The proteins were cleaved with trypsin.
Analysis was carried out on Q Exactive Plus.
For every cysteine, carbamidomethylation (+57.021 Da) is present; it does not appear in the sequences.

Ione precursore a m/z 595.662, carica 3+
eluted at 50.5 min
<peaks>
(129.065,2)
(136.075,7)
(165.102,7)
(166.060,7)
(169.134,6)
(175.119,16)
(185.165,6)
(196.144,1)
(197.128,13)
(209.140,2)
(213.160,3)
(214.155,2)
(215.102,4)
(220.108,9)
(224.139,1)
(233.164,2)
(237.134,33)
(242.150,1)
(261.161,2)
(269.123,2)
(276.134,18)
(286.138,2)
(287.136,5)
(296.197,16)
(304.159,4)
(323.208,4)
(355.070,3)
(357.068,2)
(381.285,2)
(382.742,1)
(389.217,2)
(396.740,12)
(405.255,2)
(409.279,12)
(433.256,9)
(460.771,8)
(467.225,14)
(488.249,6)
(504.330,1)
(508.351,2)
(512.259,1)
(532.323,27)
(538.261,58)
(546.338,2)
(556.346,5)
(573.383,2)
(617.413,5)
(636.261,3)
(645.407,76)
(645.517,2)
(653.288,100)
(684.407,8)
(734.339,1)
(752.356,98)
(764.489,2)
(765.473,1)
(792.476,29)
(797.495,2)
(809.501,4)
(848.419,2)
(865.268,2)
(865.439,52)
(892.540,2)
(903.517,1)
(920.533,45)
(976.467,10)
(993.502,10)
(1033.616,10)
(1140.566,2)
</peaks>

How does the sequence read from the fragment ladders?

The 3+ precursor at m/z 595.662 corresponds to a neutral mass of 1783.964 Da.

The y series is read from the C-terminus and starts from water plus a proton (19.018):
y1 175.119: +156.101 = R
y2 304.159: +129.040 = E
y3 467.225: +163.066 = Y
y4 538.261: +71.036 = A
y5 653.288: +115.027 = D
y6 752.356: +99.068 = V
y7 865.439: +113.083 = L/I
y8 993.502: +128.063 = Q
y9 1140.566: +147.064 = F
From the end of the y ladder to the whole peptide (MH+): 644.41 = an open gap

b ladder as read from the N-terminus, with a proton (1.007) as the base:
b2 237.134: +236.127 = a gap, perhaps H + V
b4 433.256: +196.122 = a gap, perhaps P + V
b5 532.323: +99.067 = V
b6 645.407: +113.084 = L/I
b7 792.476: +147.069 = F
b8 920.533: +128.057 = Q
b9 1033.616: +113.083 = L/I

Combined: [236.127 Da][196.122 Da]VLFQLVDAYER. These steps give only the mass of each gap. I and L are not distinguished.

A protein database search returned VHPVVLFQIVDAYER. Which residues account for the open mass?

236.127 Da is VH, whose residues add up to 236.127.
196.122 Da is PV, whose residues add up to 196.121.
Whole peptide: calculated 1783.962 Da, measured 1783.964.

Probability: 99%
Assigned peaks: 653.288 y5, 752.356 y6, 645.407 b6, 538.261 y4, 865.439 y7, 920.533 b8, 237.134 b2, 792.476 b7, 532.323 b5, 276.134 int FQ, 175.119 y1, 296.197 int PVV, 467.225 y3, 197.128 int PV, 396.740 b7++, 409.279 int PVVL, 1033.616 b9, 993.502 y8, 976.467 y8-NH3, 433.256 b4, 684.407 int PVVLFQ, 460.771 b8++, 136.075 immonium Y, 185.165 int VL-CO, 488.249 y8-H2O++, 169.134 int PV-CO, 617.413 a6, 287.136 y2-NH3, 556.346 int PVVLF, 323.208 b6++, 215.102 int VD, 304.159 y2, 636.261 y5-NH3, 213.160 int VL, 209.140 a2, 233.164 int LF-CO, 892.540 a8, 214.155 int QI-CO, 261.161 int LF, 389.217 int LFQ, 848.419 y7-NH3, 1140.566 y9, 286.138 int VDA, 734.339 y6-H2O, 504.330 a5, 242.150 int QI